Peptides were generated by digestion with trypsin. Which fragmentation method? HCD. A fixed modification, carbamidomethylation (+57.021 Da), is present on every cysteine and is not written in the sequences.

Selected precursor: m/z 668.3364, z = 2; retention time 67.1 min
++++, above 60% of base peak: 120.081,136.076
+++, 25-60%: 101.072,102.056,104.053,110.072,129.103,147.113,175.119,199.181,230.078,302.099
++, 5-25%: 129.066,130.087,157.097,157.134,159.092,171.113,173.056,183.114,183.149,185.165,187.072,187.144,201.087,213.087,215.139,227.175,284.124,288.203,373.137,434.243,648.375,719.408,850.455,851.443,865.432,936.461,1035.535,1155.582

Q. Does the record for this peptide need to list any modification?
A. No, none.

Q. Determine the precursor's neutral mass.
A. The value is 1334.658 Da, the product of (m/z − 1.00728) and 2.

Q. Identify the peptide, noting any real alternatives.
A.
- DGEALMALTGMVK | almost certain, 99%

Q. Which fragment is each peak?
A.
ion	m/z
b3	302.10
y1	147.11
Imm-E	102.06
y1-18	129.10
Imm-M	104.05
b4	373.14
b2	173.06
y8	850.46
y1-17	130.09
y7	719.41
y6	648.38
y4	434.24

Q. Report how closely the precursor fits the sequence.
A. Using the theoretical m/z of 668.3360, one obtains an error of +0.6 ppm.

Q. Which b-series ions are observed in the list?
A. b2, b3 and b4.

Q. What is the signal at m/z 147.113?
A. The ion observed at m/z 147.113 is y1. It represents the last residue (K), charge 1+.

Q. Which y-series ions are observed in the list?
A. y1, y4, y6, y7 and y8.